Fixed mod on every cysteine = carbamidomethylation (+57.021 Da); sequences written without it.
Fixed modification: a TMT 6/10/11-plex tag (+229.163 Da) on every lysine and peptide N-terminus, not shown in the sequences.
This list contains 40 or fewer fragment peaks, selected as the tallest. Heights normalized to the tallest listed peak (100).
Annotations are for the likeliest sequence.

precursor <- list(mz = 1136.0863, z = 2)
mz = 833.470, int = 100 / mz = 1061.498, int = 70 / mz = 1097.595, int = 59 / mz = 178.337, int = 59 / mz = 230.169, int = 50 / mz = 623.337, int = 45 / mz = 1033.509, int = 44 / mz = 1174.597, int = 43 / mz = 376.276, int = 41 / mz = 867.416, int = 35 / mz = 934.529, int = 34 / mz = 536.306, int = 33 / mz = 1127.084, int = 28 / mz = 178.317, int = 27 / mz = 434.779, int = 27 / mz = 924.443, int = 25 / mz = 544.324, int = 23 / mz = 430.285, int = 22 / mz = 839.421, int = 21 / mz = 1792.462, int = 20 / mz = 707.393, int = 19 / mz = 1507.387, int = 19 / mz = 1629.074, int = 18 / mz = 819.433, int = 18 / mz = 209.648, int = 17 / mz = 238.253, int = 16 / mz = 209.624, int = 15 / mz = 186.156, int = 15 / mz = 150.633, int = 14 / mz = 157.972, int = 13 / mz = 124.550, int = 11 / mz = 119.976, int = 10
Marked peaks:
- 376.276: y1 +K
- 536.306: y2 +C
- 623.337: y3 +S
- 833.470: y5 +PI
- 934.529: y6 +T
- 1097.595: y7 +Y
- 430.285: b2 +SL
- 544.324: b3 +N
- 707.393: b4 +Y
- 867.416: b5 +C
- 924.443: b6 +G
- 1061.498: b7 +H
- 1174.597: b8 +I
- 839.421: a5
- 1033.509: a7
- 1127.084: prec-H2O^2+
- 230.169: cleaved tag
Call: SLNYCGHIYTPISCK (high)
Elemental formula: C95[13C]8H161N23[15N]2O28S2
Precursor mass error: -0.6 ppm
Matched intensity: 70%
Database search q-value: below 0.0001
Protein's organism: Homo sapiens
Precursor neutral mass: 2270.158 Da

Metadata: Source species: Homo sapiens. The study tests whether reduced nicotinamide mononucleotide (NMNH) raises NAD+ and NADH more strongly than NMN and how it affects glycolysis, the TCA cycle and cell growth. Proteomics of human cultured cells treated with NMNH or control used TMT sixplex labelling, so each run holds a mix of conditions, apparently split into HPLC fractions. Sample conditions: material: cultured cells. The enzyme used for digestion was trypsin. For these measurements the instrument was Orbitrap Fusion Lumos and fragmentation was done by HCD.